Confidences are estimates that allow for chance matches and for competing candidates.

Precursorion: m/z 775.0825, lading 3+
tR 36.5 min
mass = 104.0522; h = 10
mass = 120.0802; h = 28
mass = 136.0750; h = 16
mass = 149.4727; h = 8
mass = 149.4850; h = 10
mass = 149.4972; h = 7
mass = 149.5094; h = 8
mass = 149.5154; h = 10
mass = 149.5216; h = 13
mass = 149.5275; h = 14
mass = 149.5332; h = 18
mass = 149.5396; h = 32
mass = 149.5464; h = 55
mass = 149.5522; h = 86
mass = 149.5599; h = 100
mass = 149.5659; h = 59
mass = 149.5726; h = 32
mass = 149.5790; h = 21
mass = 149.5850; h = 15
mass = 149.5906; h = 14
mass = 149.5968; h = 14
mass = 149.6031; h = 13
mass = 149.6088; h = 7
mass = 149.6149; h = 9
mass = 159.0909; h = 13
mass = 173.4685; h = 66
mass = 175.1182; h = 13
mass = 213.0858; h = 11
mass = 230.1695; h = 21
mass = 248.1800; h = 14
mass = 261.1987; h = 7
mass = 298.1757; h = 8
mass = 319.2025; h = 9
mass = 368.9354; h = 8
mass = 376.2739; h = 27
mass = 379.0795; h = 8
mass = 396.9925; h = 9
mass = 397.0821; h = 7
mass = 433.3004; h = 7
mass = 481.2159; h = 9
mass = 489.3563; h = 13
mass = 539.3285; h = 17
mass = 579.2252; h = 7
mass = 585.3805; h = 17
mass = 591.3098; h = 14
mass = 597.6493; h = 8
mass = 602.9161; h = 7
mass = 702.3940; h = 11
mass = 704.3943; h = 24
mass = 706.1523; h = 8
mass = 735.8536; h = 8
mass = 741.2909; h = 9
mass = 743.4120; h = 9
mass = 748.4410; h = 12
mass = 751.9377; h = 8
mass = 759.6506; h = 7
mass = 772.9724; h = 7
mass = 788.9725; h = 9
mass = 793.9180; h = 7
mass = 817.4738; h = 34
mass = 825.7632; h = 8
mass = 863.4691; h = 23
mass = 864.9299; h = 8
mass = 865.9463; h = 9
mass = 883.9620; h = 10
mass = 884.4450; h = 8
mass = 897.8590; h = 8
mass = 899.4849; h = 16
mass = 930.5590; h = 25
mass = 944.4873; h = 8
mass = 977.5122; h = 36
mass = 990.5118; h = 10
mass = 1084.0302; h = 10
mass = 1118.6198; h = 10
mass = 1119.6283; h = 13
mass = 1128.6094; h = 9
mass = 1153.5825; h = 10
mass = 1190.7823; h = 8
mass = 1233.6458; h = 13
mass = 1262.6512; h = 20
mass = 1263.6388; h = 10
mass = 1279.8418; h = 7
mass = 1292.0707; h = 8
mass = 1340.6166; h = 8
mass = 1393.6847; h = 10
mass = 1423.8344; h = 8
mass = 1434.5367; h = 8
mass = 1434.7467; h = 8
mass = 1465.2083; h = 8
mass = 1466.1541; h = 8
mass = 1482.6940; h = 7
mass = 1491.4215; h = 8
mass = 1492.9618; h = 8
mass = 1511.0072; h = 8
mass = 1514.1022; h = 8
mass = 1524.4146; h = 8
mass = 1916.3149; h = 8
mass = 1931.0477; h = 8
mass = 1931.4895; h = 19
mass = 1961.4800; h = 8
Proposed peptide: [TMT6plex]-LLEYDNIDGMILLSELSR
Probability: 99%
Molecular formula: C100[13C]4H172N23[15N]O33S
Calculated monoisotopic mass: 2322.2344 Da
Matched intensity: 21%
Neutral mass: 2322.226 Da
Residues whose order the peaks leave open: L1-E3, S14-S17
Explained peaks: [(104.0522, "Imm-M"), (136.0750, "Imm-Y"), (175.1182, "y1+"), (230.1695, "whole tag"), (585.3805, "b3+"), (591.3098, "y5+"), (704.3943, "y6+"), (748.4410, "b4+"), (817.4738, "y7+"), (863.4691, "b5+"), (930.5590, "y8+"), (977.5122, "b6+"), (1118.6198, "y10+"), (1119.6283, "y10+ isotope"), (1233.6458, "y11+"), (1262.6512, "b9+"), (1393.6847, "b10+")]

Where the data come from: This one is from Thermochaetoides thermophila. The digesting enzyme was trypsin. Spectra were acquired by HCD fragmentation; the instrument was Q Exactive Plus.